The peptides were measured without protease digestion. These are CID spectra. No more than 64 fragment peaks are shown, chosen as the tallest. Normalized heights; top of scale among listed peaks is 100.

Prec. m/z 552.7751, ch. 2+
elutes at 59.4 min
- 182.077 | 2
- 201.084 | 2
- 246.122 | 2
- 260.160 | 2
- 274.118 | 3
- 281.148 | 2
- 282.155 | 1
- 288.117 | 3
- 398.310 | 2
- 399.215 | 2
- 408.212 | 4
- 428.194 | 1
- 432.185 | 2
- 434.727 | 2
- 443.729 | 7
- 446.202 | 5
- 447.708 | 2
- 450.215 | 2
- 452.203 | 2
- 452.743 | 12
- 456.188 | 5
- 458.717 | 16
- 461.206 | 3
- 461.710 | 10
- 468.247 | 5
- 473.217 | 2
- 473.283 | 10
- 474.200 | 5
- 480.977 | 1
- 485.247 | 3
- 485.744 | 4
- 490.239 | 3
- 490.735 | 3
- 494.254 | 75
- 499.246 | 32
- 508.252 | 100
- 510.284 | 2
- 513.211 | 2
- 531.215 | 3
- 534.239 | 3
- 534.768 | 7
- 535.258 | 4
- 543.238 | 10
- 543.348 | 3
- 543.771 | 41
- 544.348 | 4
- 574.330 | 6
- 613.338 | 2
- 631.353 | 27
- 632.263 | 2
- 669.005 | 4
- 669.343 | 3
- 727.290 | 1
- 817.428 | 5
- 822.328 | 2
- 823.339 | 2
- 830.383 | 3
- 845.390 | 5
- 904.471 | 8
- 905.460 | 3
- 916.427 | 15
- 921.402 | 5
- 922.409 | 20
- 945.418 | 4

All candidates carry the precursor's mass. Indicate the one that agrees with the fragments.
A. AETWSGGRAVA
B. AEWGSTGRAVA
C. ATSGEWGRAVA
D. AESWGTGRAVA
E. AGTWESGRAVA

Choice D (AESWGTGRAVA). The b and y ions that match come to 10 for A, 12 for B, 7 for C, 16 for D and 7 for E.

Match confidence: 0.99
Annotation:
m/z 201.084: b2
m/z 246.122: int SW-CO
m/z 260.160: y3
m/z 274.118: int SW
m/z 288.117: b3
m/z 432.185: int SWGT
m/z 443.729: y9-H2O(2+)
m/z 446.202: a4
m/z 452.743: y9(2+)
m/z 456.188: b4-H2O
m/z 458.717: b9(2+)
m/z 473.283: y5
m/z 474.200: b4
m/z 499.246: b10-H2O(2+)
m/z 508.252: b10(2+)
m/z 513.211: b5-H2O
m/z 531.215: b5
m/z 543.771: precursor-H2O(2+)
m/z 574.330: y6
m/z 613.338: y7-H2O
m/z 631.353: y7
m/z 632.263: b6
m/z 817.428: y8
m/z 845.390: b8
m/z 904.471: y9
m/z 916.427: b9